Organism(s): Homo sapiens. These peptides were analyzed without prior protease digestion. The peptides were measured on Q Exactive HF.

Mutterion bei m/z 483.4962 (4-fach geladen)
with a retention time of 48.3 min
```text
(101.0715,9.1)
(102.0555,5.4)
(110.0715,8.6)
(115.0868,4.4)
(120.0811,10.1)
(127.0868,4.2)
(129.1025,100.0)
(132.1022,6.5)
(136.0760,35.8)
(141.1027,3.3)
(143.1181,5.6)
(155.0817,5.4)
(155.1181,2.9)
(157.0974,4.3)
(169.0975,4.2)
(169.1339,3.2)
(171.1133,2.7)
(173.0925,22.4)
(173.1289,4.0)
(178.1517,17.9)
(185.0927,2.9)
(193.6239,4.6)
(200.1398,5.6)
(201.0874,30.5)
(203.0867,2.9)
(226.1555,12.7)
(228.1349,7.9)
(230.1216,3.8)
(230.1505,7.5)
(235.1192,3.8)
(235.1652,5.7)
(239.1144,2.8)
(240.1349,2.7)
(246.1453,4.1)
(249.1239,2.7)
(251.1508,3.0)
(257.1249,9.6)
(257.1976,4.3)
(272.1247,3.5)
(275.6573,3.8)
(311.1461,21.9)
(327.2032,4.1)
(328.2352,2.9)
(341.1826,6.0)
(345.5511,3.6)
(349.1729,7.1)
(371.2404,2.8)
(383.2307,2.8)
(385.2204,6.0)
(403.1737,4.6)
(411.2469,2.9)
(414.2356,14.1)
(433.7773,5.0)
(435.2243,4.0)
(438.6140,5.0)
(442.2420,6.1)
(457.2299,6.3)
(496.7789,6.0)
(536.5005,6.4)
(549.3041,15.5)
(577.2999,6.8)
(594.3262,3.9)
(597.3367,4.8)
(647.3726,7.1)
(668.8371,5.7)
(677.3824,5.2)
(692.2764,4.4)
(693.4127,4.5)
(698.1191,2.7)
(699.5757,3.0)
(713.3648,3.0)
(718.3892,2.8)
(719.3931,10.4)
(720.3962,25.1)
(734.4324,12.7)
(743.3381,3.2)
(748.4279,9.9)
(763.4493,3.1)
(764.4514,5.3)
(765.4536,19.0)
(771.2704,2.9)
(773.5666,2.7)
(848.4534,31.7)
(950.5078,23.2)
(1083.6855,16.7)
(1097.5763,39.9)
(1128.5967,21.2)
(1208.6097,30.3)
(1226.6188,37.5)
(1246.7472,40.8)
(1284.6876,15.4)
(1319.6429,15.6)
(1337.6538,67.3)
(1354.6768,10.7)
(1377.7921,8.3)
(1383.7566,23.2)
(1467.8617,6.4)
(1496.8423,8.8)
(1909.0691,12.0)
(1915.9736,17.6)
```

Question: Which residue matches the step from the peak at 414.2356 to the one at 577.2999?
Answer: The separation is 163.0643, consistent with tyrosine (Y) at residue mass 163.0633.

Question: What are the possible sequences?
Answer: TKSPYQEFTDHLVKTH
Estimated probability: 99%

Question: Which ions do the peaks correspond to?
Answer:
mz,ion
257.1249,y2
385.2204,y3
734.4324,y6
950.5078,y8
1097.5763,y9
1226.6188,y10
1354.6768,y11
230.1505,b2
414.2356,b4
577.2999,b5
239.1144,y2-H2O
1208.6097,y10-H2O
1337.6538,y11-NH3
668.8371,y11-H2O++
549.3041,a5
101.0715,imm. Q
102.0555,imm. E
110.0715,imm. H
120.0811,imm. F
136.0760,imm. Y

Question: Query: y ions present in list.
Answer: y2, y3, y6, y8, y9, y10 and y11.

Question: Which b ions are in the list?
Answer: b2, b4 and b5.